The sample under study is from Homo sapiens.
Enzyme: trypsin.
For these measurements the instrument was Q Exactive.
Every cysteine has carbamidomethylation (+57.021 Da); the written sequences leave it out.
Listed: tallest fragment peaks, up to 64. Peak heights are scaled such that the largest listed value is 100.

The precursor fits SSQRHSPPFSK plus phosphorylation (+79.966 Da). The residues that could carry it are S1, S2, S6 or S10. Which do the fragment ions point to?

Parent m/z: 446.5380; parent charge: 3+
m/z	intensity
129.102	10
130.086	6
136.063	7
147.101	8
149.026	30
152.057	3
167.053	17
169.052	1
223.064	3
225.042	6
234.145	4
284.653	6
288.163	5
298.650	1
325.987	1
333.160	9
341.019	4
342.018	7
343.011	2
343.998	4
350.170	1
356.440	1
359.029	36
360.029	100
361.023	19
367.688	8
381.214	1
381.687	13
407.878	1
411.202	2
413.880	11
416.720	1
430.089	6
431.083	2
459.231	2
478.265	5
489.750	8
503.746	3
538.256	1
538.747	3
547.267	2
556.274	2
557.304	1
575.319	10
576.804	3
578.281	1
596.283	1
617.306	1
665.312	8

Putting the modification on S6 matches b5^2+ at 298.650 and b4 at 459.231; putting it on S2 does not. S6, not S10, is consistent with y5^2+ at 288.163, y4 at 478.265 and y5 at 575.319. Checked against b5^2+ at 298.650 and b4 at 459.231: S6 fits, no fit for S1. Site assignment: S6 (SSQRHS[Phospho]PPFSK).

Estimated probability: 99%
Peak identities: 129.102 [y1-H2O]; 130.086 [y1-NH3]; 234.145 [y2]; 288.163 [y5^2+]; 298.650 [b5^2+]; 333.160 [b6-H3PO4^2+]; 381.214 [y3]; 381.687 [b7-H3PO4^2+]; 413.880 [p-H3PO4^3+]; 459.231 [b4]; 478.265 [y4]; 503.746 [b9-H3PO4^2+]; 547.267 [b10-H3PO4^2+]; 557.304 [y5-H2O]; 575.319 [y5]; 576.804 [y10-H3PO4^2+]; 578.281 [b5-H2O]; 665.312 [b6-H3PO4]